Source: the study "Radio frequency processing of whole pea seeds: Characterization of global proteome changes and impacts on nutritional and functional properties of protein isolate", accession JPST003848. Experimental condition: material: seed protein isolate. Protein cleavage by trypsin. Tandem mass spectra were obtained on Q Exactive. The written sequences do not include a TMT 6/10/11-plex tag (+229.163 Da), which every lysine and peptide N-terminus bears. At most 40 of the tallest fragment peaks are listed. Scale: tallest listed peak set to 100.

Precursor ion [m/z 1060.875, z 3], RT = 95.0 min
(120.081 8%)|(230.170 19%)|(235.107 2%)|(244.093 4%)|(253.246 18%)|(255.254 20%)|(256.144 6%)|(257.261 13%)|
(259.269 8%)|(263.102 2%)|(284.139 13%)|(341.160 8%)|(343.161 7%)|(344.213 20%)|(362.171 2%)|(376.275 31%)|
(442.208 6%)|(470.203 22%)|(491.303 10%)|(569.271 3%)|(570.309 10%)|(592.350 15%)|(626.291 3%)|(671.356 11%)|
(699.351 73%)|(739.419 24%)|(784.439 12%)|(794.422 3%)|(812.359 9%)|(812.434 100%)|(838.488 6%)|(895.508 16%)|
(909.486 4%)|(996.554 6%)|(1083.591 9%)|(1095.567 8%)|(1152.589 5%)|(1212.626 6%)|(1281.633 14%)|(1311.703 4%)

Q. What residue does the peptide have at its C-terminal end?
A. The residue is lysine (K).

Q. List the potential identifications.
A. NPEEIPWGEVGADFVVESTGVFTDK
Conf.: 99%
Also possible: none close

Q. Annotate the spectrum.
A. 376.275 y1, 491.303 y2, 592.350 y3, 739.419 y4, 838.488 y5, 895.508 y6, 996.554 y7, 1083.591 y8, 1212.626 y9, 1311.703 y10, 344.213 b1, 570.309 b3, 699.351 b4, 812.434 b5, 909.486 b6, 1095.567 b7, 1152.589 b8, 1281.633 b9, 794.422 b5-H2O, 671.356 a4, 784.439 a5, 235.107 internal DF-CO, 244.093 internal GAD, 256.144 internal PW-CO, 263.102 internal DF, 284.139 internal PW, 341.160 internal PWG, 343.161 internal GEVG, 362.171 internal DFV, 470.203 internal PWGE, 569.271 internal PWGEV, 626.291 internal PWGEVG, 120.081 imm F, 230.170 whole tag